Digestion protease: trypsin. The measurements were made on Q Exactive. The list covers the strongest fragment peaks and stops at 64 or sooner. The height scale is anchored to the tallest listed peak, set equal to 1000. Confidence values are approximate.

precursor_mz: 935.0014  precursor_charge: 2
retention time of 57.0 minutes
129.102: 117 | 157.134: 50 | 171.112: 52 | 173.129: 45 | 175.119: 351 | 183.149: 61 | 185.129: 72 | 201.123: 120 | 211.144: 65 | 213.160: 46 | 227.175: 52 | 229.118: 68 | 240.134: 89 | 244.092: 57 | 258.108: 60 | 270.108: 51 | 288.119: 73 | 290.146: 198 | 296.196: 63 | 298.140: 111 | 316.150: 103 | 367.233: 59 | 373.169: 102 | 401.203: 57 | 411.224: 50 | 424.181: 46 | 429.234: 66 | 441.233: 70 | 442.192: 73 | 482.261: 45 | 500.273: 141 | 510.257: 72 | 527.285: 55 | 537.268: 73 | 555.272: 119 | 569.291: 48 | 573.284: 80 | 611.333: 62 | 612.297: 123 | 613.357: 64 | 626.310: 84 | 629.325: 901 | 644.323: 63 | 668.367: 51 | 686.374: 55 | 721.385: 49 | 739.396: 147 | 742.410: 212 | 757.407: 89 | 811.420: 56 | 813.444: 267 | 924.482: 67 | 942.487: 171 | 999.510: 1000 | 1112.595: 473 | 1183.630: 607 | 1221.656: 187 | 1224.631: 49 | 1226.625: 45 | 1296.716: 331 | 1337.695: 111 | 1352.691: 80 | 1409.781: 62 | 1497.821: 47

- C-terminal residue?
  Arginine, R.

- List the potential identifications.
  GSIDSLLALGEAIPLEDR
Estimated probability: 99%

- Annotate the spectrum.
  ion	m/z
int(LA-CO)	157.134
int(LG)	171.112
int(SI-CO)	173.129
y1	175.119
int(IP-CO)	183.149
int(LA)	185.129
int(SI)	201.123
int(IP)	211.144
int(LL)	227.175
int(ID)	229.118
b3-H2O	240.134
int(GEA)	258.108
y2	290.146
int(SID-H2O)	298.140
int(SID)	316.150
b4	373.169
int(EAIP)	411.224
int(IDSL)	429.234
b5-H2O	442.192
b6-H2O	555.272
b6	573.284
y5-NH3	612.297
y5	629.325
b7-H2O	668.367
b7	686.374
b8-H2O	739.396
y6	742.410
b8	757.407
y7	813.444
y8-H2O	924.482
y8	942.487
y9	999.510
y10	1112.595
y11	1183.630
y12	1296.716

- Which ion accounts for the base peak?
  m/z 999.510, ion y9, the last 9 residues (GEAIPLEDR), charge 1+.

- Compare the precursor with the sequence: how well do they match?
  That is an error of -0.5 ppm, since the calculated m/z is 935.0018.